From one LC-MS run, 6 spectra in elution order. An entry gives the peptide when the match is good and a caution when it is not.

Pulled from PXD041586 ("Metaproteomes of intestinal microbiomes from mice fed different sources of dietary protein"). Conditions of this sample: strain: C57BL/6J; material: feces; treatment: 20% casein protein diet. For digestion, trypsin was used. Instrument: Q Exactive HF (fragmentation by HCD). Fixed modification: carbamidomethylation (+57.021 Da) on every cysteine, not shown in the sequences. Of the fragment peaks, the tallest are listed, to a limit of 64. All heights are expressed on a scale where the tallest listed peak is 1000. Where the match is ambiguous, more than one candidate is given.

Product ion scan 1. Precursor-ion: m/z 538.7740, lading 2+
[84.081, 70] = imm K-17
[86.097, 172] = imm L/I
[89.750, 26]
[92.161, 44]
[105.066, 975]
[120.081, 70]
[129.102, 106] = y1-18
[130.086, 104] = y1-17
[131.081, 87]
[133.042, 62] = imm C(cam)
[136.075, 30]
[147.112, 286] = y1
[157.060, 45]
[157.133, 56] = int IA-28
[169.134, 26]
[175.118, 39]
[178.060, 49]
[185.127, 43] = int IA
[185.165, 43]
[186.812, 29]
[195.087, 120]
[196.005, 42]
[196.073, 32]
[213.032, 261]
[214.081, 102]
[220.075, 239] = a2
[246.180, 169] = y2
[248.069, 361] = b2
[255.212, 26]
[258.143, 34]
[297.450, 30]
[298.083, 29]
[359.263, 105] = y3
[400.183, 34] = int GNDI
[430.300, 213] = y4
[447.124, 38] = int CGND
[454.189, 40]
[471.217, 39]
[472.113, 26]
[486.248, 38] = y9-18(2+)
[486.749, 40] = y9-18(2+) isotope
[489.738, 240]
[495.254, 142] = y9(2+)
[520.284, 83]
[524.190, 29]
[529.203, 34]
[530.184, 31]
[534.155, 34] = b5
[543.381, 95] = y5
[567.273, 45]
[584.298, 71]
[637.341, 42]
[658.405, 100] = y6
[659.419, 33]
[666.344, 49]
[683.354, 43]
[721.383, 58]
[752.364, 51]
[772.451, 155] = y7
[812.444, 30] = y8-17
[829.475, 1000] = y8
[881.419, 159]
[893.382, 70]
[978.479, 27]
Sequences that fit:
#1 SCGNDIALVK (prob. 99%)
Modified residues: only the fixed ones; Source protein: Chymotrypsin-like elastase family member 3B (Cela3b, Q9CQ52); Observed mass: 1075.533 Da

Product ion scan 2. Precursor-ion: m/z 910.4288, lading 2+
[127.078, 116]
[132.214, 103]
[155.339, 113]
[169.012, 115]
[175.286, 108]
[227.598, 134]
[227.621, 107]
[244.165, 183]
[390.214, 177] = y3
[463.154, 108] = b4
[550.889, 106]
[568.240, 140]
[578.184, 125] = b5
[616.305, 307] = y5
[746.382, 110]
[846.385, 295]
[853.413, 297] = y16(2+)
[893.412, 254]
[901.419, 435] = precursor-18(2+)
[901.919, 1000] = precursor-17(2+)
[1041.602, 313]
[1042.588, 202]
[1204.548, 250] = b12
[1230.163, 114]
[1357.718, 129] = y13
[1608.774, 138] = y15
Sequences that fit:
#1 NPNDDLTAVGGKPEGWK plus a sodium ion in place of a proton (+21.982 Da), site not determined (prob. 40%)
Observed mass: 1818.843 Da

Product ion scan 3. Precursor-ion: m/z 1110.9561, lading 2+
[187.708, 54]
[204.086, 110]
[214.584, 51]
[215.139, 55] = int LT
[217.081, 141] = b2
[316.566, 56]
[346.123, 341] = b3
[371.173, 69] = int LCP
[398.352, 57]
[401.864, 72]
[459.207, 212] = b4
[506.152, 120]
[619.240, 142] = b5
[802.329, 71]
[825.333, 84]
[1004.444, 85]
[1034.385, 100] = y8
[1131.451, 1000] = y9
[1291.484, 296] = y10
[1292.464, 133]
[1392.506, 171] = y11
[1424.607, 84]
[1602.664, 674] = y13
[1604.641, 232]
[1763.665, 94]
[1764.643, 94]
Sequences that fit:
#1 SEELCPLTCPPNSHYEQC (prob. 90%)
Modified residues: only the fixed ones; Source protein: Mucin-2 (Fcgbp, E9Q9C6); Observed mass: 2219.898 Da

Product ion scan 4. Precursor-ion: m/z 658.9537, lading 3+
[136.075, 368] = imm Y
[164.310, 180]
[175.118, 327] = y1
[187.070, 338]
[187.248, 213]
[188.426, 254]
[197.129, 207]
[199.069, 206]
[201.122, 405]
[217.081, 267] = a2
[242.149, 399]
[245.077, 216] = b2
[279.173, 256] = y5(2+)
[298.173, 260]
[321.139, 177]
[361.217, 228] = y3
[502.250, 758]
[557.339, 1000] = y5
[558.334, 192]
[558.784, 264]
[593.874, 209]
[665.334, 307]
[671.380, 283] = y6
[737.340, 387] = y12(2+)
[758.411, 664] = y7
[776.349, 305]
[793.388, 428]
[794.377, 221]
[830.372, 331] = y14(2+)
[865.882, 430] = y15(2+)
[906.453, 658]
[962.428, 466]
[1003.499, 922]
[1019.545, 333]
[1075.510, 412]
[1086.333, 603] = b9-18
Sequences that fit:
#1 EDAGEYQCEISNPVSVR, carrying a sodium ion in place of a proton (+21.982 Da) at an undetermined site (prob. 90%)
Source protein: Cell adhesion molecule CEACAM1 (Ceacam1, P31809); Observed mass: 1973.839 Da

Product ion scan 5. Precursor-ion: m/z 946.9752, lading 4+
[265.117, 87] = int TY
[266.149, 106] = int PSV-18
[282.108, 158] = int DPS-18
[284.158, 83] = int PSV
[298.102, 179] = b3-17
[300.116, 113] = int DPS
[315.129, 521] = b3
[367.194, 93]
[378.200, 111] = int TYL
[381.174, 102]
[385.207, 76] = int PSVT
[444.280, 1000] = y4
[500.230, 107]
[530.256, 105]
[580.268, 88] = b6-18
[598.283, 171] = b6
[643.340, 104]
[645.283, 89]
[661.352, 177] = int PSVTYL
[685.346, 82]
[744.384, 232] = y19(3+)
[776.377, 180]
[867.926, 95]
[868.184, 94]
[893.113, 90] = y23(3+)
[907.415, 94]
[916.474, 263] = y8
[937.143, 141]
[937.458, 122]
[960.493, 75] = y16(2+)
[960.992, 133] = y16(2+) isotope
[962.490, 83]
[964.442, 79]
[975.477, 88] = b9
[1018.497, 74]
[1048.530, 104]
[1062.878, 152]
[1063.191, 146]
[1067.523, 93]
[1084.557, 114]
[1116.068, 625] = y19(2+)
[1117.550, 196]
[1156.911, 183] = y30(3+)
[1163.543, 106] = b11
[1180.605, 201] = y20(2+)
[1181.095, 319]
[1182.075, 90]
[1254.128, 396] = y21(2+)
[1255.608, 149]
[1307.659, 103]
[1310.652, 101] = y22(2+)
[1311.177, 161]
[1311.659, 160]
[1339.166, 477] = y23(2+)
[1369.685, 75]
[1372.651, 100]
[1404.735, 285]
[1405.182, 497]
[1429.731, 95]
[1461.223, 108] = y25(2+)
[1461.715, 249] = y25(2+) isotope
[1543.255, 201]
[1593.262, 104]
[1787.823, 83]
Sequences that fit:
#1 AQDPSVTYLMGLFEPVDTKFDIQRDPLM[Oxidation]DPSLK with an M+2 precursor (prob. 90%)
Modified residues: oxidation on M28; Observed mass: 3783.872 Da (M+2 peak)

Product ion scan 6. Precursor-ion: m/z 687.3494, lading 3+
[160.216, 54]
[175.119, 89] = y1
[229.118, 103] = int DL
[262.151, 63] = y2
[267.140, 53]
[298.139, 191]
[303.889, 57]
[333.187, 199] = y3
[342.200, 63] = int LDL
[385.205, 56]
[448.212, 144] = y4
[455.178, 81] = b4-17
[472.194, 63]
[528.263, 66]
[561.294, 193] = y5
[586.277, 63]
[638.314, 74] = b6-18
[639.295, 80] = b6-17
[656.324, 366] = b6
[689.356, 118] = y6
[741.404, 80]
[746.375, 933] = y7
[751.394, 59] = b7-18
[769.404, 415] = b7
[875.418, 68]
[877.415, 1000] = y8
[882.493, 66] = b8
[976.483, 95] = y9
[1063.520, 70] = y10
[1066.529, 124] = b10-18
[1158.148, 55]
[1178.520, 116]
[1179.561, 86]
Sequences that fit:
#1 QDLDLAILDSVMGQLDASR (prob. 99%)
Modified residues: none; Source protein: Aminopeptidase NAALADL1 (Naaladl1, Q7M758); Observed mass: 2059.026 Da